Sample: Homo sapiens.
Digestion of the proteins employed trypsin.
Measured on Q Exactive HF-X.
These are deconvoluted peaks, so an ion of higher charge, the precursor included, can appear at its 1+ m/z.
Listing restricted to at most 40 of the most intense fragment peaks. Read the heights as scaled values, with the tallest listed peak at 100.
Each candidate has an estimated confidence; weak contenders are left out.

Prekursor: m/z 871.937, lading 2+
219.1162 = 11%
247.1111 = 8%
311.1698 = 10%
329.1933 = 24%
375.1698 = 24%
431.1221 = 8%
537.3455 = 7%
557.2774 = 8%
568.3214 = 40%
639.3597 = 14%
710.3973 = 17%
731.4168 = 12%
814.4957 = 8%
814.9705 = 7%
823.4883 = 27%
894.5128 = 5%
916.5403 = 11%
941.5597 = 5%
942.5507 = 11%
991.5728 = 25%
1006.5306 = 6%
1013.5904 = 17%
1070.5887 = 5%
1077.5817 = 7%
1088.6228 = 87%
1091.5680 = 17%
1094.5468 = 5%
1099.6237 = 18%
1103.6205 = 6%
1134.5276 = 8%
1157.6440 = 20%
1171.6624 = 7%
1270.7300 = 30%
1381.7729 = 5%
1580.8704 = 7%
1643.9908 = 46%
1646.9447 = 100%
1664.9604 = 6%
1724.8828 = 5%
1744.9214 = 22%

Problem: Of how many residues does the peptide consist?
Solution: 17 amino acid residues.

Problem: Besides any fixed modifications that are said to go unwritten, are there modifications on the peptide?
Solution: Yes; oxidation on M1 and phosphorylation on S5.

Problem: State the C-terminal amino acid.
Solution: The residue is arginine (R).

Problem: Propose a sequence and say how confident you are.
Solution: M[+15.9949]VQLS[+79.9663]PPALAAPAAPGR [very high]

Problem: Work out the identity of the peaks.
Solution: a2 = 219.1162; b2 = 247.1111; b3-CH4SO = 311.1698; y3 = 329.1933; b3 = 375.1698; b5-H3PO4 = 557.2774; y6 = 568.3214; y7 = 639.3597; y8 = 710.3973; y9 = 823.4883; y10 = 894.5128; y11 = 991.5728; b10-H3PO4 = 1006.5306; b11-H3PO4 = 1077.5817; y12 = 1088.6228; y13-H3PO4 = 1157.6440; y14-H3PO4 = 1270.7300